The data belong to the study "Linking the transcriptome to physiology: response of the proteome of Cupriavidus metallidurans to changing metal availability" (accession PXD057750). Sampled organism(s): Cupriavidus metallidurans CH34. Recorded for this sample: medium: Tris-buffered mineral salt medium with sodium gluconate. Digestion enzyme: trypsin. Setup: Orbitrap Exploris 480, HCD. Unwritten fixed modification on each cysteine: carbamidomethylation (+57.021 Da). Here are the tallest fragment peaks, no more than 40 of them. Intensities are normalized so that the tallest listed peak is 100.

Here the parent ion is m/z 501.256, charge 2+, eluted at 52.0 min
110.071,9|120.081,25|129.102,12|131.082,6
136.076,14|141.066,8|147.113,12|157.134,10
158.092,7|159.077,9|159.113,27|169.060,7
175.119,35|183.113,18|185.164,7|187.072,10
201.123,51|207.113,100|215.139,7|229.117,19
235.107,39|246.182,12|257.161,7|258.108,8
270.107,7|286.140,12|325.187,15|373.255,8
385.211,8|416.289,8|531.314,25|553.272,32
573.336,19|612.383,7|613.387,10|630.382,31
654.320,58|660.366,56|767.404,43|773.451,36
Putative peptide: SFLTGSYAR [99%]
Modified residues: none
Calculated monoisotopic mass: 1000.4978 Da
Share of listed intensity explained: 46%
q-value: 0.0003
Source protein: Nucleotidyltransferase (Rmet_2340, Q1LKV9)
Location: 45-53
Species: Cupriavidus metallidurans
Neutral mass: 1000.497 Da
Peak identities: 120.081 imm(F), 131.082 internal TG-CO, 136.076 imm(Y), 141.066 internal TG-H2O, 158.092 y_1-NH3, 159.077 internal TG, 175.119 y_1, 207.113 a_2, 215.139 internal LT, 235.107 b_2, 553.272 y_5, 654.320 y_6, 767.404 y_7